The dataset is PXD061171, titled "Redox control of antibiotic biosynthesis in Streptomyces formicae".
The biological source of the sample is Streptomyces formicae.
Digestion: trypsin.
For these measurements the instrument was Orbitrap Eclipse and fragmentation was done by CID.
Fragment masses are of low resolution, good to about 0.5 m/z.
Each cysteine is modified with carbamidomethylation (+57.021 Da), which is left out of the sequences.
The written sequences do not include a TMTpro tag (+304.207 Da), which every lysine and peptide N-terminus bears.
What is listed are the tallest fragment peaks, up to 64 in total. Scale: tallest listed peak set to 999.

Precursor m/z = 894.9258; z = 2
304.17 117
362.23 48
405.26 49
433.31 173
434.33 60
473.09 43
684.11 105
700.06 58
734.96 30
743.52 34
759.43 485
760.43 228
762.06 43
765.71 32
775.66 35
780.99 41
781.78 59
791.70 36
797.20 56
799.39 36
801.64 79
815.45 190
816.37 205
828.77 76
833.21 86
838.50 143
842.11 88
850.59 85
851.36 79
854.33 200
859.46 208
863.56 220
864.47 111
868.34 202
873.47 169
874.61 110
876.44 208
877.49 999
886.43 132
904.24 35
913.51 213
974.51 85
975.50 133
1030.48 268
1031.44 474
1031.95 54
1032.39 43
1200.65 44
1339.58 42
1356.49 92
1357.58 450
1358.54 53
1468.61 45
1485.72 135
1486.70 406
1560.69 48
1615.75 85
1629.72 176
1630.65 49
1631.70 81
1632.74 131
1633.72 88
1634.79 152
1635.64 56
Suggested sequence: GAPGGDGGTPGANGDER [0.90]
Modified residues: only the fixed ones
Elemental formula: C65[13C]7H114N22[15N]2O29
Calculated monoisotopic mass: 1787.8359 Da
Backbone bonds with an ion: 7 of 16
Measured neutral mass: 1787.837 Da
Residues the ladder does not order: P3-D6, P10-D15, E16-R17
Annotated peaks: b6 at 759.43 | y11 at 1030.48 | b6 isotope at 760.43 | b7 at 816.37 | y8 at 815.45 | b2 at 433.31 | b8 at 873.47 | b15 at 1485.72 | y2 at 304.17 | b8 isotope at 874.61 | y15 at 1356.49 | b9 at 974.51 | b2 isotope at 434.33 | a2 at 405.26 | b1 at 362.23 | b15-NH3 at 1468.61 | y15-NH3 at 1339.58 | b7-NH3 at 799.39